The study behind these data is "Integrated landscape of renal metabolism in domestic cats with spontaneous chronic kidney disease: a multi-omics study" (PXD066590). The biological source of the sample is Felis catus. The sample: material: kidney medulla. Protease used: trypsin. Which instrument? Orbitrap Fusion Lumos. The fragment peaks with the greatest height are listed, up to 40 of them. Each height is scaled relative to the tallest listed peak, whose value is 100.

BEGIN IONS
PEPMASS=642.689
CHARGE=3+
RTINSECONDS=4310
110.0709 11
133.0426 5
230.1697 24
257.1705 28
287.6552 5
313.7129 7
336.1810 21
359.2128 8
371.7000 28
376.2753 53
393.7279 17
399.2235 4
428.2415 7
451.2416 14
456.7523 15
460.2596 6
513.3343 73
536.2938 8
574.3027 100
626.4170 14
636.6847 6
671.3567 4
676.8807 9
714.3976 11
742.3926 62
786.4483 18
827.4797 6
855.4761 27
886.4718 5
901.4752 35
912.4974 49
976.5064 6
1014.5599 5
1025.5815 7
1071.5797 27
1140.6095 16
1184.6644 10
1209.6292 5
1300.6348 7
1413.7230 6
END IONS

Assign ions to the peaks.
110.0709: imm. H
133.0426: imm. C(cam)
230.1697: intact tag
257.1705: y(2)++
313.7129: y(3)++
359.2128: b(1)
376.2753: y(1)
393.7279: y(4)++
399.2235: int. LGID
451.2416: y(5)++
460.2596: b(2)
513.3343: y(2)
536.2938: y(7)++
574.3027: b(3)
626.4170: y(3)
636.6847: parent-H2O+++
671.3567: b(4)
676.8807: y(10)++
714.3976: a(5)
742.3926: b(5)
786.4483: y(4)
827.4797: a(6)
855.4761: b(6)
901.4752: y(5)
912.4974: b(7)
1014.5599: y(6)
1025.5815: b(8)
1071.5797: y(7)
1140.6095: b(9)
1184.6644: y(8)
1300.6348: b(10)
1413.7230: b(11)

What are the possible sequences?
(+229.16)-ETNPALGIDC(+57.02)LHK(+229.16) (99%)

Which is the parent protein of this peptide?
T-complex protein 1 subunit epsilon (CCT5, A0ABI7YZ56), residues 484 to 496.

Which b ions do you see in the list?
b1, b2, b3, b4, b5, b6, b7, b8, b9, b10 and b11.

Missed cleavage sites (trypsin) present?
No.